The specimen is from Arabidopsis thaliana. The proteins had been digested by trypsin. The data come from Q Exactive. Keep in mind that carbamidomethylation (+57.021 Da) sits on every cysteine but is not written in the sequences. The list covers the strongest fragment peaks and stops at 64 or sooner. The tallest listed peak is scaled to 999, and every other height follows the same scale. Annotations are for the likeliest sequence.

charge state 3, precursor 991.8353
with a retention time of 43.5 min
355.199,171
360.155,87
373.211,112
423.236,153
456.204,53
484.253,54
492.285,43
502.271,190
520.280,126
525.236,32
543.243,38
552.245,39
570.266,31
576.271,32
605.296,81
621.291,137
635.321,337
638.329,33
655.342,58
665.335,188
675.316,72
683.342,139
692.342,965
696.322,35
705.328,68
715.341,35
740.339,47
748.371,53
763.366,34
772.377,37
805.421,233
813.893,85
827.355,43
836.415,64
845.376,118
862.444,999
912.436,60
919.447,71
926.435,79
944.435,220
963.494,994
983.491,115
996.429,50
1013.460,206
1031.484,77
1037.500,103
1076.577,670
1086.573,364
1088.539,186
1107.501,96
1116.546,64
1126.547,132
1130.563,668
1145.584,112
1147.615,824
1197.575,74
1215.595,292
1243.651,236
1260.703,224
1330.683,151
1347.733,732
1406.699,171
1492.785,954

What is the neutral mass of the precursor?
M = (m/z − 1.00728) × 3 = 2972.484 Da.

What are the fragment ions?
m/z 862.44: y8+
m/z 963.49: y9+
m/z 692.34: y6+
m/z 1147.62: y11+
m/z 1347.73: y13+
m/z 1076.58: y10+
m/z 635.32: y5+
m/z 805.42: y7+
m/z 1260.70: y12+
m/z 502.27: b5-H2O+
m/z 665.34: b6-H2O+
m/z 355.20: b4-H2O+
m/z 423.24: y3+
m/z 683.34: b6+
m/z 520.28: b5+
m/z 373.21: b4+
m/z 1037.50: b9+
m/z 360.16: int PDF
m/z 675.32: y6-NH3+
m/z 492.29: a5+
m/z 543.24: int PQETS

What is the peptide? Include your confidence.
SITAFYPQETSTSNVSIAITGLGPDFTR, 0.99

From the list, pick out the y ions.
y3, y5, y6, y7, y8, y9, y10, y11, y12 and y13.

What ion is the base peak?
m/z 862.444 = y8+; the last 8 residues (GLGPDFTR), charge 1+.

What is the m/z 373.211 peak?
m/z 373.211 is b4+: the first 4 residues (SITA), charge 1+.

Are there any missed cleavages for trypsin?
Zero missed sites.